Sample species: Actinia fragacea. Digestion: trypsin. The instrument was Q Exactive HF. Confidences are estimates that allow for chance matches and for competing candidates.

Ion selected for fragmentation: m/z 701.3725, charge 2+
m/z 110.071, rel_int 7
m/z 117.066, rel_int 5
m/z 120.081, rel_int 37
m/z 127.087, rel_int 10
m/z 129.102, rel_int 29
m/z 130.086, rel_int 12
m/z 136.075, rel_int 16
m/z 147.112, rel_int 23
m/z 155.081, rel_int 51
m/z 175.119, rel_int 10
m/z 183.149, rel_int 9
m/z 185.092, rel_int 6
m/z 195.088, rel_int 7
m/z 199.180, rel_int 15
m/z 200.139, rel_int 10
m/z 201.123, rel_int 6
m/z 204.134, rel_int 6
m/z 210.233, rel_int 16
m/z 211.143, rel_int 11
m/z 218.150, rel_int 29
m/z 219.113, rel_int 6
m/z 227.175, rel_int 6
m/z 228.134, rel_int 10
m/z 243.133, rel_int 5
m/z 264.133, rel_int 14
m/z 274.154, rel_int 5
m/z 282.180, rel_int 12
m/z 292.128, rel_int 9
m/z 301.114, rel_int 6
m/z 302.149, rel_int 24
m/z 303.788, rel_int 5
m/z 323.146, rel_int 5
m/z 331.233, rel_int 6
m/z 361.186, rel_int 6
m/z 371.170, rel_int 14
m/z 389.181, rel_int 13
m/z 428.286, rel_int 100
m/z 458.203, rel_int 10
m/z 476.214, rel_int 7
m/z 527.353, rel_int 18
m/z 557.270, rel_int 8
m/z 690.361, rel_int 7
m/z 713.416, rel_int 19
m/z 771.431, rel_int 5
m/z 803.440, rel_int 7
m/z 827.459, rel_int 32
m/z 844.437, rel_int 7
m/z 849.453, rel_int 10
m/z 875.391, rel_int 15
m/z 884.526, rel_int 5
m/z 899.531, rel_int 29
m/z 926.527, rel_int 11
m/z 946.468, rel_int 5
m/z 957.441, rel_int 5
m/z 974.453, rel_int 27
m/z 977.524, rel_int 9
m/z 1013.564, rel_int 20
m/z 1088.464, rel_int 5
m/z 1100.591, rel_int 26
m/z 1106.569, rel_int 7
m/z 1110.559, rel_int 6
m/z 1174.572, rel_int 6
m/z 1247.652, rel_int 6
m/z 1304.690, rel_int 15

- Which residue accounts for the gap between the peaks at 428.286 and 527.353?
  The step is 99.067; valine (V) has residue mass 99.068 and matches it.

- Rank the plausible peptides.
  PGFSSVNGEVPLAK
Reliability: secure

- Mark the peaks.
  - 428.286: y4
- 155.081: b2
- 120.081: imm. F
- 827.459: y8
- 218.150: y2
- 129.102: y1-H2O
- 974.453: b10
- 1100.591: y11
- 302.149: b3
- 147.112: y1
- 1013.564: y10
- 713.416: y7
- 527.353: y5
- 1304.690: y13
- 875.391: b9
- 371.170: b4-H2O
- 389.181: b4
- 130.086: y1-NH3
- 282.180: internal PLA
- 926.527: y9
- 211.143: internal PL
- 127.087: a2
- 200.139: y2-H2O
- 458.203: b5-H2O
- 292.128: internal GFS
- 183.149: internal PL-CO
- 557.270: b6-H2O
- 476.214: b5
- 331.233: y3
- 201.123: y2-NH3
- 361.186: a4
- 301.114: internal NGE
- 1247.652: y12
- 274.154: a3

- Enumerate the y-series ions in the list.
  y1, y2, y3, y4, y5, y7, y8, y9, y10, y11, y12 and y13.

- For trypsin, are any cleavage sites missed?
  Count: 0.

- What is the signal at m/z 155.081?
  At m/z 155.081 the ion is b2, which denotes the first 2 residues (PG), charge 1+.

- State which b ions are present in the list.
  b2, b3, b4, b5, b9 and b10.